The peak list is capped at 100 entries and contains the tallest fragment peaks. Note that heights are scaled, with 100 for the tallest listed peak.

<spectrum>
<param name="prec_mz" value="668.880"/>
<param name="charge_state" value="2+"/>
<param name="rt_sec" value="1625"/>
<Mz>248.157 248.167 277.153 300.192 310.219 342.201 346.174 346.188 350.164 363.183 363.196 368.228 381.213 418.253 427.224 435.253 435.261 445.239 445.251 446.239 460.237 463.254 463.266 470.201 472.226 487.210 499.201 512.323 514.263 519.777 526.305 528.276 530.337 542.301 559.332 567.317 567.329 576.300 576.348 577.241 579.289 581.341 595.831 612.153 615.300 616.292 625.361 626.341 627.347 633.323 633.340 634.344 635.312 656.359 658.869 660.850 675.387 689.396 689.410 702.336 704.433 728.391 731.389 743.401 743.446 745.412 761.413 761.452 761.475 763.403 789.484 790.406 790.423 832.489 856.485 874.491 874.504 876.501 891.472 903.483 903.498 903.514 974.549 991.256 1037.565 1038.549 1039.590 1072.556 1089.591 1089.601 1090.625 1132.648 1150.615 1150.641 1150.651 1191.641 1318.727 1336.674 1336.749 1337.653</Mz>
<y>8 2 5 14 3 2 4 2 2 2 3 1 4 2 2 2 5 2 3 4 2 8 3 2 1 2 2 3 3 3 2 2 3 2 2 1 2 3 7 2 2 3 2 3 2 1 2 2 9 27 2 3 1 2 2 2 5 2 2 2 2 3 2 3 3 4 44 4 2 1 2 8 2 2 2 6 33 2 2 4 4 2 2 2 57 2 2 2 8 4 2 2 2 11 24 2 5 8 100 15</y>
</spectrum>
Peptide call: SVIYIKGNVDTK
Confidence: 0.99
Modifications: none
Calculated mass: 1335.7398 Da
Explained intensity: 65%
Cleavages seen: 10 of 11
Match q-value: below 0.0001
Measured neutral mass: 1335.745 Da
Residues whose order the peaks leave open: N8-V9
Assignments: 248.157 y2; 277.153 int. IY; 300.192 b3; 363.183 y3; 381.213 y7(2+); 435.261 a4; 445.239 b4-H2O; 463.254 b4; 567.317 y10-NH3(2+); 576.300 y5; 576.348 b5; 595.831 b11(2+); 615.300 y6-H2O; 616.292 y6-NH3; 625.361 y11(2+); 633.323 y6; 704.433 b6; 743.401 y7-H2O; 743.446 b7-H2O; 761.413 y7; 761.452 b7; 856.485 y8-H2O; 874.504 y8; 974.549 b9; 1037.565 y9; 1072.556 b10-NH3; 1089.591 b10; 1132.648 y10-H2O; 1150.651 y10; 1336.749 precursor

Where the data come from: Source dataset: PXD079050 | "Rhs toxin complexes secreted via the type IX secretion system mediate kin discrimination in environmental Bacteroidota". Sampled organism(s): Chryseobacterium nematophagum. Conditions of this sample: material: culture supernatant (secreted proteins); time: overnight culture; extract: TCA precipitation. The sample was digested using trypsin. Recorded on timsTOF HT.